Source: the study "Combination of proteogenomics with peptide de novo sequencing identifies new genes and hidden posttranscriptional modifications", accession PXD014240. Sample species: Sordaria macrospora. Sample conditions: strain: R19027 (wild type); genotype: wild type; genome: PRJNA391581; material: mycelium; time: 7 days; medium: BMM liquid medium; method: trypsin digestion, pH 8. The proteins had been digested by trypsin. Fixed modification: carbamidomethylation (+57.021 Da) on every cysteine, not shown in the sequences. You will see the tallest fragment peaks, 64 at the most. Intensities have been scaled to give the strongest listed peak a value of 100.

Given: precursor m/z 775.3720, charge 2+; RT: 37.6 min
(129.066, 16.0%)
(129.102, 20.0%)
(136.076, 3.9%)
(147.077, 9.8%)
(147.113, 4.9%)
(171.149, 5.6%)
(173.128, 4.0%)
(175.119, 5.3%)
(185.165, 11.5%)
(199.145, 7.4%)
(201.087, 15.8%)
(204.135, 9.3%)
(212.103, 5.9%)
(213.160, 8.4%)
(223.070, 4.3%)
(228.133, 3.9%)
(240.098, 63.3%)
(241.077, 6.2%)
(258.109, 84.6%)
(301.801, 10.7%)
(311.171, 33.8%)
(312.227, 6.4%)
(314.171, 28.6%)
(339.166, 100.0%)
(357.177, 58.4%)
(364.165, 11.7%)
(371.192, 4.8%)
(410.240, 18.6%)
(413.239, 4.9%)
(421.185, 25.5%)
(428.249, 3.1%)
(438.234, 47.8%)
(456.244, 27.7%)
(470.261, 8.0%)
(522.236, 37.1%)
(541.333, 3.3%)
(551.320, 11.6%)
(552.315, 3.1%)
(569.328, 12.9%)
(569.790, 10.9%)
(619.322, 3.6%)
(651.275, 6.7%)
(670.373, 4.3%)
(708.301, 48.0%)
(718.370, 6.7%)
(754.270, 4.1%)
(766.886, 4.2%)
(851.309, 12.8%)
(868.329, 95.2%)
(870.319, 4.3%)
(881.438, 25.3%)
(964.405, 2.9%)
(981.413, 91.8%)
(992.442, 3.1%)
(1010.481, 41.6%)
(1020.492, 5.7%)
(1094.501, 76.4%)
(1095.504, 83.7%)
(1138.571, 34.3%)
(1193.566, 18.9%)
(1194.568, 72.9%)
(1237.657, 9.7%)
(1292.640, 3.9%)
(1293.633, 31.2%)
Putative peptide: EQVVIICGETGCGK, probability 99%
Precursor error: +1.2 ppm
Matched intensity: 69%
Cleavages seen: 12 of 13
Protein: RNA helicase (SMACR_07645, A0A8S8ZWU4)
Organism: Sordaria macrospora
Neutral mass: 1548.729 Da
Annotation:
129.102: y1-H2O
147.113: y1
171.149: internal VV-CO
185.165: internal VI-CO
199.145: internal VV
204.135: y2
213.160: internal VI
228.133: internal QV
240.098: b2-H2O
258.109: b2
312.227: internal VVI
339.166: b3-H2O
357.177: b3
364.165: y3
421.185: y4
428.249: a4
438.234: b4-H2O
456.244: b4
522.236: y5
551.320: b5-H2O
569.328: b5
651.275: y6
708.301: y7
851.309: y8-NH3
868.329: y8
981.413: y9
1094.501: y10
1095.504: y10 isotope
1193.566: y11
1292.640: y12
Likely also present: AELVKEYEEATLR (2+), giving y1 175.119, b2 201.087, b3 314.171, b4 413.239, b5 541.333, b6 670.373, y6 718.370, y7 881.438, y8 1010.481, y9 1138.571